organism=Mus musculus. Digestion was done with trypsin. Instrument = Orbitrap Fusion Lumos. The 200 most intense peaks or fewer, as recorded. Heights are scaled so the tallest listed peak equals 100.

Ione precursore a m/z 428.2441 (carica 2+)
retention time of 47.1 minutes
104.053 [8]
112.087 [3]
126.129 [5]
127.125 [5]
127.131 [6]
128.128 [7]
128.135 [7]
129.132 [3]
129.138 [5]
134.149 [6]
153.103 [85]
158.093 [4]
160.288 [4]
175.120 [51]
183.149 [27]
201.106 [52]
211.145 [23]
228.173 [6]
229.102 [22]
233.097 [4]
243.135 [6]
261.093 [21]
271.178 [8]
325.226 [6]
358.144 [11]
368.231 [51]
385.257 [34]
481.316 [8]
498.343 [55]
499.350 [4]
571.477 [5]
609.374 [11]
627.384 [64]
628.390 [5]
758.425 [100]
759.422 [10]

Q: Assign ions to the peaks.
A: 175.120 -> y1 +R, 385.257 -> y3 +PI, 498.343 -> y4 +L, 627.384 -> y5 +E, 758.425 -> y6 +M, 229.102 -> b2 +PM, 358.144 -> b3 +E, 158.093 -> y1-NH3, 271.178 -> y2-NH3, 368.231 -> y3-NH3, 481.316 -> y4-NH3, 609.374 -> y5-H2O, 201.106 -> a2, 183.149 -> int(LP-CO), 211.145 -> int(LP), 233.097 -> int(ME-CO), 243.135 -> int(EL), 261.093 -> int(ME), 104.053 -> imm M, 112.087 -> imm R-NH3, 499.350 -> y4 M+1, 628.390 -> y5 M+1

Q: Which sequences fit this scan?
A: PMELPIR 99%

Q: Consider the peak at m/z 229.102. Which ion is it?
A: What appears at m/z 229.102 is b2, namely the first 2 residues (PM), charge 1+.

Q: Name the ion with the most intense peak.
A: Ion: y6. m/z: 758.425. Corresponds to the last 6 residues (MELPIR), charge 1+.